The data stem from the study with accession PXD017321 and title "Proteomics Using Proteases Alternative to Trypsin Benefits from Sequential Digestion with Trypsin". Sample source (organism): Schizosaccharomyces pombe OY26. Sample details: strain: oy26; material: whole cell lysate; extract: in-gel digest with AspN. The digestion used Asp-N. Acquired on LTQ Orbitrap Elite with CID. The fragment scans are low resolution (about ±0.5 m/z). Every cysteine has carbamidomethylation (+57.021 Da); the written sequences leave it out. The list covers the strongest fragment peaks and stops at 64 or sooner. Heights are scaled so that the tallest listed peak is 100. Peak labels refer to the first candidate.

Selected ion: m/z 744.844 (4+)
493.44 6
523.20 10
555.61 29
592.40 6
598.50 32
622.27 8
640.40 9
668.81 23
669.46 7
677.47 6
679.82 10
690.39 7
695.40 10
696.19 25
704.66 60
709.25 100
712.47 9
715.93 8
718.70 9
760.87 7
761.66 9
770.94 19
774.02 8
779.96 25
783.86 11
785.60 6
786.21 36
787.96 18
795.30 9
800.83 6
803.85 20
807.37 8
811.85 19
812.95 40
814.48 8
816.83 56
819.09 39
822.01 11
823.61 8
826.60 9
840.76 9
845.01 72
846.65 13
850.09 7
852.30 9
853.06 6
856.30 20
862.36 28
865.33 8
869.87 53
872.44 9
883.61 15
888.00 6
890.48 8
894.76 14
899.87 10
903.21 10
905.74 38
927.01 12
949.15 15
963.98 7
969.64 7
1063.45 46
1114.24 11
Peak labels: y12 2+ 640.40, y13 2+ 668.81, y14 2+ 704.66, y15 2+ 760.87, y16 2+ 826.60, y17 2+ 883.61, y20 3+ 709.25, y23 3+ 819.09, y25 3+ 905.74, b4 523.20, b5 622.27, b7 852.30, b18 2+ 963.98, b20 2+ or y20 2+ 1063.45
Possible sequences:
#1 DFMEVETPMMNMIAGGATAKPFVTHHN (prob. 99%)
Mods: none | Molecular formula: C129H198N34O39S4 | Monoisotopic mass: 2975.3438 Da | Bond coverage: 11 of 26 | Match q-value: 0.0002 | From protein: Lysine--tRNA ligase, cytoplasmic (krs1, Q9UUE6) | Location: 266-292 | Protein's organism: Schizosaccharomyces pombe | Residues the ladder does not order: D1-F2, M3-E4, E6-T7, P8-M10, G16-T18, A19-N27